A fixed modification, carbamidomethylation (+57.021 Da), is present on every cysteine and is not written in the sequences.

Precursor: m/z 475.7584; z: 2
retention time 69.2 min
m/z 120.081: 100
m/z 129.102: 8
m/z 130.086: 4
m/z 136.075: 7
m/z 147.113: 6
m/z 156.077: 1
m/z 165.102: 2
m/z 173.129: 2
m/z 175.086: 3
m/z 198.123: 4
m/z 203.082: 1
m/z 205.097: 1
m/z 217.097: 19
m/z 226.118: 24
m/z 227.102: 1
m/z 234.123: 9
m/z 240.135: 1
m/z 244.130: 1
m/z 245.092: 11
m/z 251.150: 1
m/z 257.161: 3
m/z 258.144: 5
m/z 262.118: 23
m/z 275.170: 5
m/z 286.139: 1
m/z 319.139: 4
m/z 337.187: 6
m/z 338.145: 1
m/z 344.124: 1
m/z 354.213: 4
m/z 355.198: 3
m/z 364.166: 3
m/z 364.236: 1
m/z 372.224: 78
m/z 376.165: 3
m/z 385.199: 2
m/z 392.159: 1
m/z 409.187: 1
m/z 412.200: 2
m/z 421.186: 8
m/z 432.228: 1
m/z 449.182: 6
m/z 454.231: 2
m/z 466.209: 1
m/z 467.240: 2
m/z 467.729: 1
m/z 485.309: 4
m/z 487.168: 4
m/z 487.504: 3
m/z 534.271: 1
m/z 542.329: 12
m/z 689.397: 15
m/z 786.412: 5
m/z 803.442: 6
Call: FNFGIPQK
Confidence: almost certain
Other possibilities: none in contention
Molecular formula: C46H67N11O11 | Explained intensity: 81% | Backbone bonds with an ion: 7 of 7 | Protein's organism: Trichoplusia ni
Assignments: 120.081 (imm(F)) | 372.224 (y3) | 226.118 (int PQ) | 262.118 (b2) | 689.397 (y6) | 542.329 (y5) | 245.092 (b2-NH3) | 234.123 (a2) | 129.102 (y1-H2O) | 803.442 (y7) | 147.113 (y1) | 449.182 (b4-NH3) | 258.144 (y2-NH3) | 786.412 (y7-NH3) | 275.170 (y2) | 319.139 (int NFG) | 130.086 (y1-NH3) | 198.123 (int PQ-CO) | 354.213 (y3-H2O) | 485.309 (y4) | 257.161 (y2-H2O) | 355.198 (y3-NH3) | 467.240 (parent-NH3++) | 205.097 (int FG) | 392.159 (b3-NH3) | 466.209 (b4) | 409.187 (b3)

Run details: The sample material stems from Trichoplusia ni. Experimental condition: strain: High Five cells; material: purified recombinant human UBR4/KCMF1/CALM1 complex with copurified insect proteins; extract: HisTrap affinity and size-exclusion purification. Digested with trypsin. For these measurements the instrument was Orbitrap Exploris 480 and fragmentation was done by HCD.